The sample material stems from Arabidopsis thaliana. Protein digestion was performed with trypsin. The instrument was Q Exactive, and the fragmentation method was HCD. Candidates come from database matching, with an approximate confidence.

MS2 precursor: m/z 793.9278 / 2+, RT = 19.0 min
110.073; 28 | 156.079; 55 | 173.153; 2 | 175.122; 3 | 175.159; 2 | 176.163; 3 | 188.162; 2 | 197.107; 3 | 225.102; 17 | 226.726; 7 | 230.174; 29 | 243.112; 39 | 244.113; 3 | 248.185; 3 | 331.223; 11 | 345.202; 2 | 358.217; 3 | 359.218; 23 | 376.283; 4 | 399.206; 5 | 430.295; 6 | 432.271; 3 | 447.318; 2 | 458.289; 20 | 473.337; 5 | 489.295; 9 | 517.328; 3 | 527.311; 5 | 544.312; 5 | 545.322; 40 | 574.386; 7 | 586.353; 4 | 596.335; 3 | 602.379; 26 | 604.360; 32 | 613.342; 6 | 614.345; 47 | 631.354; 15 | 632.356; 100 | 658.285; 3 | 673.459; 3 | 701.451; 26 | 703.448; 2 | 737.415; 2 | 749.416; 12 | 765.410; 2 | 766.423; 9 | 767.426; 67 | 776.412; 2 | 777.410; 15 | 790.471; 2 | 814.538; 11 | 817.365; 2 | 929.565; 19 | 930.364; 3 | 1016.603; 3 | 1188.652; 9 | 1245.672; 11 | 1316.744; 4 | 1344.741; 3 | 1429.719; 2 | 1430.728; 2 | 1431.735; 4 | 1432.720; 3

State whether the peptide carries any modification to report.
Yes. The peptide carries the following: a TMT 6/10/11-plex tag on the N-terminus.

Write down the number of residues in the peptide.
14 amino acid residues.

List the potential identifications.
[+229.1629]-TTGIVLDSGDGVSH, confident

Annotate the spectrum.
156.079: y1 | 243.112: y2 | 230.174: cleaved tag | 110.073: imm(H) | 701.451: b5 | 602.379: b4 | 929.565: b7 | 225.102: y2-H2O | 1245.672: b11 | 331.223: b1 | 814.538: b6 | 1188.652: b10 | 489.295: b3 | 574.386: a4 | 399.206: y4 | 1316.744: a12 | 1344.741: b12 | 432.271: b2 | 1016.603: b8 | 658.285: y7 | 244.113: y2 13C | 673.459: a5